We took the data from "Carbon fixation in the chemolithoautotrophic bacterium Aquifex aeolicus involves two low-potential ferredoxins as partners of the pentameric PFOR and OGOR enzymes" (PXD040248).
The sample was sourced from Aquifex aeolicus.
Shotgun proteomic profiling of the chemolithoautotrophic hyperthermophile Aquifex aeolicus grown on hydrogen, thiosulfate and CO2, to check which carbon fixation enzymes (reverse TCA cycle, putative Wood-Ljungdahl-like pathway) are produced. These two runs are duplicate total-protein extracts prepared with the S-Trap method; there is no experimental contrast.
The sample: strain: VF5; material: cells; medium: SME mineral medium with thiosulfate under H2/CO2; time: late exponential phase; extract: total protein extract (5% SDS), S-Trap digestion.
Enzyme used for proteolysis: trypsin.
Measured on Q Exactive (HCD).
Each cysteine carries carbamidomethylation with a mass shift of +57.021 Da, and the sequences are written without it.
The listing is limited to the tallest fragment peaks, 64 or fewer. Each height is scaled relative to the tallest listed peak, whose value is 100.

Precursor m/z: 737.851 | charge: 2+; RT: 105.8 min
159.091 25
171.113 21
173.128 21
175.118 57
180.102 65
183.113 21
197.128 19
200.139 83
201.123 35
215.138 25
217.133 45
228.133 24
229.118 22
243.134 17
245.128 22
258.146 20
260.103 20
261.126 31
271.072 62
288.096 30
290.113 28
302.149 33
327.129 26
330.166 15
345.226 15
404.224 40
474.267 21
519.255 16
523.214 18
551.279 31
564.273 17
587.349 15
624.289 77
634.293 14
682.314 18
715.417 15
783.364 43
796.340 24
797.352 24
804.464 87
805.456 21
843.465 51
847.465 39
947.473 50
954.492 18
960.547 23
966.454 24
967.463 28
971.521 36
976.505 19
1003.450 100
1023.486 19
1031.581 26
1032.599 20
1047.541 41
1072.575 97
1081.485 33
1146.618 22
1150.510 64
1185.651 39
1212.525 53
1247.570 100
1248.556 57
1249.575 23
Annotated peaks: y1+ = 175.118 | a2+ = 200.139 | b2+ = 228.133 | internal PFG = 302.149 | y4+ = 404.224 | y5+ = 519.255 | y11++ = 624.289 | y6+ = 682.314 | y7+ = 783.364 | y9+ = 1003.450 | y10+ = 1150.510 | y11+ = 1247.570
Best match: NLPFGYTYDTAGR (0.99)
PTMs: none
Molecular formula: C67H95N17O21
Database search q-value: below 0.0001
Source protein: Cation efflux (AcrB/AcrD/AcrF family) (acrD4, O66977)
Taxon: Aquifex aeolicus
Stretches of unproven order: N1-L2, G5-Y6, T10-G12